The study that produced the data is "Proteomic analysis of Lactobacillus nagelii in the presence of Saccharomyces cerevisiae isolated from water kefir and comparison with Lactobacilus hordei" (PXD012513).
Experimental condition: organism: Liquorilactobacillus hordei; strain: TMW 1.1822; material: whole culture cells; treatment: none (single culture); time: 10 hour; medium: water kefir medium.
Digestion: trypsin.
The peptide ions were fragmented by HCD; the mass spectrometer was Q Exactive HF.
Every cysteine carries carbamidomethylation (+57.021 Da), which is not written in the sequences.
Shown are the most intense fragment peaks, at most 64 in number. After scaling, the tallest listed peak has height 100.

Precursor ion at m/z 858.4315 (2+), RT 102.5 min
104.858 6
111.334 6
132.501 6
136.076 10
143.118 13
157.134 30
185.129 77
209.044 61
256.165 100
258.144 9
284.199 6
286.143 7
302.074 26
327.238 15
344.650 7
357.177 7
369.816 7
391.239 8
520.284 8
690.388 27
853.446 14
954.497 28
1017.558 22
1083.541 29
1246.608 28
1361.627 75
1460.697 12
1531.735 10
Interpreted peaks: {"Imm-Y": 136.076, "a2": 157.134, "b2": 185.129, "b3": 256.165, "internal AAVD": 357.177, "y3": 391.239, "y4": 520.284, "y6": 690.388, "y7": 853.446, "y8": 954.497, "y9": 1083.541, "y10": 1246.608, "y11": 1361.627, "y12": 1460.697, "y13": 1531.735}
Call: IAAVDYETYGLEMLK
How sure: 99%
Other possibilities: none in contention
Chemical formula: C78H122N16O25S; Precursor mass error: -0.2 ppm; Matched intensity: 71%; Bonds covered: 10 of 14; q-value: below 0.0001; Source protein: Probable manganese-dependent inorganic pyrophosphatase (ppaC, A0A3Q8CYC6); Taxon: Liquorilactobacillus hordei; Measured neutral mass: 1714.848 Da; Residues whose order the peaks leave open: I1-A2, G10-L11, M13-K15